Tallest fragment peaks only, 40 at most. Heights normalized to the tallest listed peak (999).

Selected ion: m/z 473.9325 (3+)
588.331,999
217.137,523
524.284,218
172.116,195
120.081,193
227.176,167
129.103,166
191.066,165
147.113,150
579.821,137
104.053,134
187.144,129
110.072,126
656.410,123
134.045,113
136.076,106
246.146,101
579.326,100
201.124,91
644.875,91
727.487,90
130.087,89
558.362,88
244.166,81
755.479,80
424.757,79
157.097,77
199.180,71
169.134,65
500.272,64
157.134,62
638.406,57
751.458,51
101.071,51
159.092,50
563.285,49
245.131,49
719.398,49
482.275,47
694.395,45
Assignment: MIPRIDYDRIK (90%)
Modified residues: none; Molecular formula: C63H106N18O17S; Calculated mass: 1418.7704 Da; Precursor error: +3.7 ppm; Matched intensity: 50%; Bond coverage: 4 of 10; Protein: Transcription elongation factor SPT5 (Supt5h, O55201); Taxon: Mus musculus; Neutral mass: 1418.776 Da; Order not shown by the fragments: P3-D6, Y7-I10
Annotation:
588.331  y9²⁺
217.137  a2
129.103  y1-H2O
147.113  y1
579.821  y9-NH3²⁺
104.053  Imm-M
136.076  Imm-Y
579.326  y9-H2O²⁺
644.875  y10²⁺
130.087  y1-NH3
245.131  b2
482.275  internal PRID
694.395  y5

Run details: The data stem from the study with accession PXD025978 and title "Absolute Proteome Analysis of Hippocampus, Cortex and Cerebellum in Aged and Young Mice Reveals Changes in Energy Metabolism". organism=Mus musculus. Experimental condition: strain: C57BL/10J; extract: SDS lysate, MED FASP LysC and trypsin digest. Digestion protease: trypsin. Measured on Q Exactive HF (HCD).